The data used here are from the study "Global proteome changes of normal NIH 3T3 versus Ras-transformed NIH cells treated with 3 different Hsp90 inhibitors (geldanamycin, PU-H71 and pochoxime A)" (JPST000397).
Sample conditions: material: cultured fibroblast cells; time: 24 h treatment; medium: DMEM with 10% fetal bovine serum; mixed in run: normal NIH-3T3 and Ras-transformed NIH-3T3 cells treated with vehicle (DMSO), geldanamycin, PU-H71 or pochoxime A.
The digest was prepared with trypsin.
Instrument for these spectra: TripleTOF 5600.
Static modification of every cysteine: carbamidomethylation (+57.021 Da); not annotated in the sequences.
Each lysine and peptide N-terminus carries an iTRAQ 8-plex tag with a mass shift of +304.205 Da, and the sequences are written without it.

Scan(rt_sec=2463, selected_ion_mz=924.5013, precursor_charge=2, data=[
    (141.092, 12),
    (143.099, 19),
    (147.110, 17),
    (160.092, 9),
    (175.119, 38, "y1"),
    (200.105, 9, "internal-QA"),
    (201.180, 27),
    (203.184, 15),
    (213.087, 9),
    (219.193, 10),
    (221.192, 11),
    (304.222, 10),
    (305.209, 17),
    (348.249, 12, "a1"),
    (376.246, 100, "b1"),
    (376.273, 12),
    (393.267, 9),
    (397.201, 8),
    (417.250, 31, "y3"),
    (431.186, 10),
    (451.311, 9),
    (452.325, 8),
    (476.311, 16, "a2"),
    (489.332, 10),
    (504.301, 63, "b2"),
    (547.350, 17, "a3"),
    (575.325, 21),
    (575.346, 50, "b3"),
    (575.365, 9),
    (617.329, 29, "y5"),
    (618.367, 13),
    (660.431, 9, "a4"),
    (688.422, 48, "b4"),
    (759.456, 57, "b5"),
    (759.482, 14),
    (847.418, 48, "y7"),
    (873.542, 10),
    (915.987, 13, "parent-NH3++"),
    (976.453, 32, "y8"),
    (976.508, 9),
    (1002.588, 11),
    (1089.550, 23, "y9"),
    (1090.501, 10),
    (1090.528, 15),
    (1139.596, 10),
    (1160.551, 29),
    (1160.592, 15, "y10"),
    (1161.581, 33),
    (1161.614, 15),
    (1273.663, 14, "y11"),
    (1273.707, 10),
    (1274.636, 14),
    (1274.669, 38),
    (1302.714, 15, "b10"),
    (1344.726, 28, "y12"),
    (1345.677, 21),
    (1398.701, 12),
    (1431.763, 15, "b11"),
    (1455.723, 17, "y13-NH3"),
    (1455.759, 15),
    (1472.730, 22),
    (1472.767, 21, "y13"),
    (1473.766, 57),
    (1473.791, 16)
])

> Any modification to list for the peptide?
None.

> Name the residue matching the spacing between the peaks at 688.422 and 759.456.
Gap: 71.034 | Match: alanine (A) | Residue mass: 71.037

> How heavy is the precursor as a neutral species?
It comes to 1846.988 Da, via (m/z − 1.00728) × 2.

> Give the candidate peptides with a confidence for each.
AQALAIETEAELER (0.99)

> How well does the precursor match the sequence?
Theoretical m/z = 924.5044, thus error = -3.4 ppm.